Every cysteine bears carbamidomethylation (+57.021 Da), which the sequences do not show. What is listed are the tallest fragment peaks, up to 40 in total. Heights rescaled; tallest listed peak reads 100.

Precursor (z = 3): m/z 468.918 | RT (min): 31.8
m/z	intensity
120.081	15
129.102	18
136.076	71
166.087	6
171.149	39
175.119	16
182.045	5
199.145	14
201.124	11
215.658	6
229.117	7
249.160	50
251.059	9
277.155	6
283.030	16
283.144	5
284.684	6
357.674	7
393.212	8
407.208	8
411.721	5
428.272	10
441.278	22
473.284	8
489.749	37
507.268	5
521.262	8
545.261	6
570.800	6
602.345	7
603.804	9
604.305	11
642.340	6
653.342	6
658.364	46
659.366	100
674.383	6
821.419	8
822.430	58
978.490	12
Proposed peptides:
#1 VVVEPHRHEGVF (highly likely, 85%)
#2 anything else (less likely, 15%)
Modifications: none; Matched intensity: 23%; Cleavages seen: 5 of 11; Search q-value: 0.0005; Protein: rRNA 2'-O-methyltransferase fibrillarin (Esi_0055_0035, D7G473); Taxon: Ectocarpus siliculosus; Peptide ends: one end was not made by the enzyme
Matched peaks: {"F immonium": 120.081, "y1": 166.087, "a2": 171.149, "b2": 199.145, "y8^2": 489.749, "y9-H2O^2": 545.261, "b10^2": 570.800, "y10^2": 603.804, "y10^2 13C": 604.305, "y11^2": 653.342, "y8": 978.490}

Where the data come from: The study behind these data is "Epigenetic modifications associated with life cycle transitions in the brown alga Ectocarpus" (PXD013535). This sample is of Ectocarpus siliculosus origin. Recorded for this sample: strain: Ec32; material: histones from isolated nuclei; extract: acid-extracted histones, SDS-PAGE gel band, protease digest. The protease used was trypsin. Acquisition details: instrument Q Exactive HF-X, fragmentation HCD.